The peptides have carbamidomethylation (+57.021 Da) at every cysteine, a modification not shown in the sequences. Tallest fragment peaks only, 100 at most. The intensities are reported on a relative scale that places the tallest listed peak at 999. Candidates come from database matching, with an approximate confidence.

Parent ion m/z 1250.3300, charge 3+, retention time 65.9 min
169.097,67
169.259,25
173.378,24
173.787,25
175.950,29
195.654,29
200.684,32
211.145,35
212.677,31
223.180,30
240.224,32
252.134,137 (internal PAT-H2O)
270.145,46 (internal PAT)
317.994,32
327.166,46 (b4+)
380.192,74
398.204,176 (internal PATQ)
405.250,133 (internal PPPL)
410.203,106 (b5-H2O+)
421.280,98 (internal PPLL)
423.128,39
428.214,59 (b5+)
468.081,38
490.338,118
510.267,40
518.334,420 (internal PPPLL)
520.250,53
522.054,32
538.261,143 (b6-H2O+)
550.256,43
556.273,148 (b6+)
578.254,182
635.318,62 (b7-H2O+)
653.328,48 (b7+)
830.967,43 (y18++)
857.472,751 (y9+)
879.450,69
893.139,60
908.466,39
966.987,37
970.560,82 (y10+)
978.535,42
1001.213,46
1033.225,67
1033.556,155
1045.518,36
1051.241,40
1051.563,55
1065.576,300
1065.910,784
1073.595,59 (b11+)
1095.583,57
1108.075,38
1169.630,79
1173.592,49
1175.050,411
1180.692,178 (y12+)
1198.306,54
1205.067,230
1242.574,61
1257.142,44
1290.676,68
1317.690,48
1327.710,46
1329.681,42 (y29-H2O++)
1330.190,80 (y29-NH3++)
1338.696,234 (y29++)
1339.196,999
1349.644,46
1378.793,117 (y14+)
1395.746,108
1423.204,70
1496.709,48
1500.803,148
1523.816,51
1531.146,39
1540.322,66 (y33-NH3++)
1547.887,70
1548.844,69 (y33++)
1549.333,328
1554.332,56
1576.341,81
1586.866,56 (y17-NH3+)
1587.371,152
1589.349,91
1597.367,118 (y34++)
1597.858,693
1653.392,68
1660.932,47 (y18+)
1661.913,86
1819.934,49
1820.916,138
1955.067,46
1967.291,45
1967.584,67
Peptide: ASPATQPPPLLPPSATGPDATVGGPAPTPLLPPSATASVK plus a sodium ion in place of a proton (+21.982 Da), site not determined
How sure: uncertain
Measured neutral mass: 3747.968 Da

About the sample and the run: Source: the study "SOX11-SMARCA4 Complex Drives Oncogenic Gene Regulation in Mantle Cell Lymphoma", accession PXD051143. The sample originates from Homo sapiens. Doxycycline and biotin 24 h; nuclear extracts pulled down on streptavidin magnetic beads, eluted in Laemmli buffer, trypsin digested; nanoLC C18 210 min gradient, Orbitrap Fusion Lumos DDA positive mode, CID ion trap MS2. The sample: strain: JVM2; material: nuclear protein extract; genotype: BioID2 only (control); treatment: doxycycline 0.1 ug/mL and biotin 50 uM; time: 24 h; extract: streptavidin pull-down of biotinylated proteins. Cleavage enzyme: trypsin. Fragmentation: HCD; instrument: Orbitrap Fusion Lumos.